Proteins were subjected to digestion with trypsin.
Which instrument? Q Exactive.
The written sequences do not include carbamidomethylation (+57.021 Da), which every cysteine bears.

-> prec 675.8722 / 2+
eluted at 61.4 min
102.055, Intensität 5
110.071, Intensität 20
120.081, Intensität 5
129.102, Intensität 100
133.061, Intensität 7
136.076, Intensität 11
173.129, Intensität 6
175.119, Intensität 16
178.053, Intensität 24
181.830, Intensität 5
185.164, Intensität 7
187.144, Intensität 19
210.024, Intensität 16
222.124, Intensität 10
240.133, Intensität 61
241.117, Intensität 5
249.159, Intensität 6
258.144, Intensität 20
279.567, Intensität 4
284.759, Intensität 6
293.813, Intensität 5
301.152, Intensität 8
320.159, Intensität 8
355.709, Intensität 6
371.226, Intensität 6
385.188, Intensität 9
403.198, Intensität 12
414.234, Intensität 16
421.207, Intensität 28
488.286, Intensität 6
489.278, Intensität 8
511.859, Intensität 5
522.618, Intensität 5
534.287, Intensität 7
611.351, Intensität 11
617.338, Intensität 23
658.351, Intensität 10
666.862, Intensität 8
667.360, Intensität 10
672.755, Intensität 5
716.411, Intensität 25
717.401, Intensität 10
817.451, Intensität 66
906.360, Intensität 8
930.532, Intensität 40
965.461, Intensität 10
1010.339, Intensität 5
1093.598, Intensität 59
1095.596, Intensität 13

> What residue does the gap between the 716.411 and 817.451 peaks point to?
The observed gap, 101.040, agrees with the residue mass of threonine (T), 101.048.

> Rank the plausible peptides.
1. EKYLTVQNTVR [very strong, 99%]

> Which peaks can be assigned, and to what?
* 175.12 = y1
* 489.28 = y4
* 617.34 = y5
* 716.41 = y6
* 817.45 = y7
* 930.53 = y8
* 1093.60 = y9
* 611.35 = y10^2+
* 258.14 = b2
* 421.21 = b3
* 534.29 = b4
* 240.13 = b2-H2O
* 241.12 = b2-NH3
* 403.20 = b3-H2O
* 102.06 = a1
* 666.86 = precursor-H2O^2+
* 667.36 = precursor-NH3^2+
* 136.08 = immonium Y